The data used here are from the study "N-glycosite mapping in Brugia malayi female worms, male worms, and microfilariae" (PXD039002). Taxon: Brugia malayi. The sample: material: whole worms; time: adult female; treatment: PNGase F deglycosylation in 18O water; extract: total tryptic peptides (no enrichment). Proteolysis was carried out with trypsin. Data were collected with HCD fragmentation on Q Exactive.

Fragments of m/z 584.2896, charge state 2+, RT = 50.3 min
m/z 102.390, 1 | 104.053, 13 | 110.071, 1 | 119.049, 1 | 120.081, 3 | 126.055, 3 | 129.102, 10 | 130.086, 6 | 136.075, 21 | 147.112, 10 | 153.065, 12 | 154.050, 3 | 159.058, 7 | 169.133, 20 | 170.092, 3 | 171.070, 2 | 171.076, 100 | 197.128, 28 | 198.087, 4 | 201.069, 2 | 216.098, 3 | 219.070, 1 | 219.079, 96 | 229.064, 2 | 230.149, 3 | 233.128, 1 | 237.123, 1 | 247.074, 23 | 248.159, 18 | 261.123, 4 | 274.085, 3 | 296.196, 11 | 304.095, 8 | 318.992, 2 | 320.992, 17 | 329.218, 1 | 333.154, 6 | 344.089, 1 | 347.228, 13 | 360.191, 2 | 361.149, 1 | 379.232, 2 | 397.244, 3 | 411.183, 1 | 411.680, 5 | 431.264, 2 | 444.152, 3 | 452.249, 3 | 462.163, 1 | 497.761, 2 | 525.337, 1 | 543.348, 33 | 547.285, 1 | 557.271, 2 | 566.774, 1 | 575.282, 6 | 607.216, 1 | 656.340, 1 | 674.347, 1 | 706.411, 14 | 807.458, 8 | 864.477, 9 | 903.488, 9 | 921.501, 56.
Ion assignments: y1 +K (147.112), y2 +T (248.159), y3 +V (347.228), y5 +PV (543.348), y6 +Y (706.411), y7 +T (807.458), y8 +G (864.477), y9 +G (921.501), b2 +DM (247.074), b3 +G (304.095), b5 +GT (462.163), y1-H2O (129.102), y1-NH3 (130.086), y2-H2O (230.149), y3-H2O (329.218), y5-H2O (525.337), y9-H2O (903.488), y9-H2O 2+ (452.249), b2-H2O (229.064), b5-H2O (444.152), b6-H2O (607.216), a2 (219.079), prec-H2O 2+ (575.282), internal-PV-CO (169.133), internal-PV (197.128), internal-GGT-H2O (198.087), internal-GGT (216.098), internal-YP-CO (233.128), internal-YP (261.123), internal-PVV (296.196), internal-YPV (360.191), internal-PVVT (397.244), Imm-M (104.053), Imm-Y (136.075)
Rank 1: DMGGTYPVVTK (confidence 99%)
Modified residues: none
Monoisotopic mass: 1166.5642 Da
Intensity explained: 70%
Protein: Fatty acid synthase (Bm2014, A0A4E9F532)
Residues: 976-986
Organism: Brugia malayi